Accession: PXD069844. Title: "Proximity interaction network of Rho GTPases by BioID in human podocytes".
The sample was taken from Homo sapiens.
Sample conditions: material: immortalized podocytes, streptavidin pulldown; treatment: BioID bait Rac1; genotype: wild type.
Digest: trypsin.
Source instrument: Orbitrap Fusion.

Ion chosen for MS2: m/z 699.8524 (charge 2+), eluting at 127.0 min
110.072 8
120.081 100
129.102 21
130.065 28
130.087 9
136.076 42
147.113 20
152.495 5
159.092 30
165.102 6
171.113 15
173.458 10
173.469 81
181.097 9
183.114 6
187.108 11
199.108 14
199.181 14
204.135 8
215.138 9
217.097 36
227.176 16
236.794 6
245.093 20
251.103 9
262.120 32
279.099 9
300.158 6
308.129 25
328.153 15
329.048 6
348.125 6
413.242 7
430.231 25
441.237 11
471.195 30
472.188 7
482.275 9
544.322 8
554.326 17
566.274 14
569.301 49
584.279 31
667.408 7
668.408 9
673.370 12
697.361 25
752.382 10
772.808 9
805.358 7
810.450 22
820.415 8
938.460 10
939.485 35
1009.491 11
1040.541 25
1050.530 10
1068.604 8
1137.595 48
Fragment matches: 147.113 -> y1 +K | 308.129 -> y2 +C[Carboxymethyl] | 471.195 -> y3 +Y | 584.279 -> y4 +I | 697.361 -> y5 +I | 810.450 -> y6 +L | 939.485 -> y7 +E | 1040.541 -> y8 +T | 1137.595 -> y9 +P | 569.301 -> y9^2 | 262.120 -> b2 +FN | 129.102 -> y1-H2O | 130.087 -> y1-NH3 | 245.093 -> b2-NH3 | 171.113 -> int PT-CO | 181.097 -> int PT-H2O | 199.108 -> int PT | 199.181 -> int LI-CO | 227.176 -> int LI | 328.153 -> int PTE | 441.237 -> int PTEL | 554.326 -> int PTELI | 667.408 -> int PTELII | 120.081 -> imm F | 136.076 -> imm Y
Proposed sequence: FNPTELIIYC[Carboxymethyl]K (secure)
Modified residues: carboxymethylation on C10
Monoisotopic mass: 1397.6901 Da
Mass error: +0.1 ppm
Explained intensity: 59%
Protein match: Myotubularin-related protein 10 (MTMR10, Q9NXD2)
Location: 129-139
Protein's organism: Homo sapiens
Precursor neutral mass: 1397.690 Da